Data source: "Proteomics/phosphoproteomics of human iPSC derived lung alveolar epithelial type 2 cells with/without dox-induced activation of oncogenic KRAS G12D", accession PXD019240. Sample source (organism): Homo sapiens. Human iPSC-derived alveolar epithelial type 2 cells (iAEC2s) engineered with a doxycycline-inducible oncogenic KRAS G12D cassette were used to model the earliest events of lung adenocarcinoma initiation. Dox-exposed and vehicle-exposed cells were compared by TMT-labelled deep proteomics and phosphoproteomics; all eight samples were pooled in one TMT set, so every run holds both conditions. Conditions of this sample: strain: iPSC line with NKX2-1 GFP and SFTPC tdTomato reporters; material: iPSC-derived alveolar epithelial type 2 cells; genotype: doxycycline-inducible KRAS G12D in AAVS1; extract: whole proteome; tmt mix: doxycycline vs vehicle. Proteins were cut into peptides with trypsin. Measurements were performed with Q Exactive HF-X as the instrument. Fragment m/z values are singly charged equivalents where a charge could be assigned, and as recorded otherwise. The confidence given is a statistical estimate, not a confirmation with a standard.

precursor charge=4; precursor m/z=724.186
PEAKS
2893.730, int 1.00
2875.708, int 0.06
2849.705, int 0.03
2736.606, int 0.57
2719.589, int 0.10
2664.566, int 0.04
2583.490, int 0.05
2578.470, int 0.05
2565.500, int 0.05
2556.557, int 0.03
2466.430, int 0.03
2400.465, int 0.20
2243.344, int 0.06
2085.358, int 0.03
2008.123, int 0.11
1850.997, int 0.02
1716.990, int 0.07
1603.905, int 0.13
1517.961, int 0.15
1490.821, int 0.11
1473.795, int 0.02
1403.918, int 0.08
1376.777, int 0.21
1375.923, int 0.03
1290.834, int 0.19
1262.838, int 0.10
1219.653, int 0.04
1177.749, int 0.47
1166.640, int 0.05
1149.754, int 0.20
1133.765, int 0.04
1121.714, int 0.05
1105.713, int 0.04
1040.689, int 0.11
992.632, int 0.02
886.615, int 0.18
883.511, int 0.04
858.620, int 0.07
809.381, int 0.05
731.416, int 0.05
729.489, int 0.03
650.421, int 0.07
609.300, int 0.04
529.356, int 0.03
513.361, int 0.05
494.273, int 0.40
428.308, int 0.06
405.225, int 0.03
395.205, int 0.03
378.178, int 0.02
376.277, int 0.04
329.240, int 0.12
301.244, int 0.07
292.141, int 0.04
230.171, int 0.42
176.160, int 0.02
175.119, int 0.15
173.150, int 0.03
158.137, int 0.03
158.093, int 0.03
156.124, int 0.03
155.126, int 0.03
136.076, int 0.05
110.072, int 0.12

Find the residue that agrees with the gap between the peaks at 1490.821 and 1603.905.
The gap comes to 113.084. The residue that fits is leucine or isoleucine (L/I), residue mass 113.084.

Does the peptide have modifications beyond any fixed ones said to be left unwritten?
Yes, the peptide has a TMT 6/10/11-plex tag on the N-terminus, a TMT 6/10/11-plex tag on K4 and a TMT 6/10/11-plex tag on K13.

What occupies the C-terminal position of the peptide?
Arginine, i.e. R.

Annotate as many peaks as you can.
175.12	y1 +R
395.21	y3 +GY
494.27	y4 +V
609.30	y5 +D
809.38	y7 +AE
1166.64	y8 +K(+229.16)
1376.78	y10 +PI
1490.82	y11 +N
1603.91	y12 +I
1716.99	y13 +I
2008.12	y16 +PGH
2466.43	y18 +TK(+229.16)
2565.50	y19 +V
329.24	b1 +(+229.16)-V
428.31	b2 +V
529.36	b3 +T
886.62	b4 +K(+229.16)
1040.69	b6 +PG
1177.75	b7 +H
1290.83	b8 +I
1403.92	b9 +I
1517.96	b10 +N
2085.36	b13 +PIK(+229.16)
2400.47	b16 +AED
2556.56	b18 +VG
158.09	y1-NH3
378.18	y3-NH3
1473.80	y11-NH3
301.24	a1
858.62	a4
1149.75	a7
1262.84	a8
1375.92	a9
2893.73	parent
292.14	internal PGH
405.23	internal PGHI
883.51	internal PIK(+229.16)AED
110.07	H immonium
136.08	Y immonium
230.17	whole tag

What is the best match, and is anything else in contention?
(+229.16)-VVTK(+229.16)PGHIINPIK(+229.16)AEDVGYR, probability 99%

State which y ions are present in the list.
y1, y3, y4, y5, y7, y8, y10, y11, y12, y13, y16, y18 and y19.

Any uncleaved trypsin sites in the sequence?
Missed cleavages: 1; C-terminal to K13.

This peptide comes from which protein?
U3 small nucleolar RNA-associated protein 14 homolog A (UTP14A, Q9BVJ6), residues 721 to 740.

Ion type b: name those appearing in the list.
b1, b2, b3, b4, b6, b7, b8, b9, b10, b13, b16 and b18.